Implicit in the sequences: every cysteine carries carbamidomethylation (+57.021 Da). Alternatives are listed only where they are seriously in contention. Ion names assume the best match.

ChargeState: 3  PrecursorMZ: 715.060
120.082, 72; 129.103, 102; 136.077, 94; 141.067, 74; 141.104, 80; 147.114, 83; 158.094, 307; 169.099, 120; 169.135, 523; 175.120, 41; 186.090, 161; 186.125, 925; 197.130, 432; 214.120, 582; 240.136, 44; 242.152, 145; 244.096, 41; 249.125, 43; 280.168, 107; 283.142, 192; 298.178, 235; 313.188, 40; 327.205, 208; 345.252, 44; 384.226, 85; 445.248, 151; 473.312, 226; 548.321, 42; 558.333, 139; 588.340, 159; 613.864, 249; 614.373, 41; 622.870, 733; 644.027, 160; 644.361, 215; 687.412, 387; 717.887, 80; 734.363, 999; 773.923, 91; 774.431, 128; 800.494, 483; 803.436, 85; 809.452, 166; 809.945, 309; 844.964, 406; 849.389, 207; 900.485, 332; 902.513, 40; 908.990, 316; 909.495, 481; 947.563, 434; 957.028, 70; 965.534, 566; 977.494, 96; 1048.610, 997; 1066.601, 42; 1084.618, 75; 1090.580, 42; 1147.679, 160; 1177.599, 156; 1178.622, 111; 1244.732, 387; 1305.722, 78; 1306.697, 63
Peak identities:
mz,ion
175.120,y1 +R
734.363,y6
849.389,y7 +D
977.494,y8 +K
1090.580,y9 +L
1177.599,y10 +S
773.923,y13²⁺ +IQK
809.452,y14²⁺ +A
844.964,y15²⁺ +A
908.990,y16²⁺ +Q
965.534,y17²⁺ +L
644.027,y17³⁺
214.120,b2 +NV
327.205,b3 +L
158.094,y1-NH3
900.485,y16-NH3²⁺
957.028,y17-NH3²⁺
186.125,a2
313.188,int. LQA
384.226,int. LQAA
120.082,immonium F
644.361,y17³⁺+i
774.431,y13²⁺+i
909.495,y16²⁺+i
Plausible peptides:
* NVLQAAIQKSLKDPSNNFR - probable
Theoretical neutral mass: 2142.1546 Da
Matched intensity: 46%
Source protein: CASP8 and FADD-like apoptosis regulator (CFLAR, O15519)
Protein positions: 184-202
Protein's organism: Homo sapiens

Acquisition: The biological source of the sample is Homo sapiens. enzyme=trypsin. Fragmentation = HCD.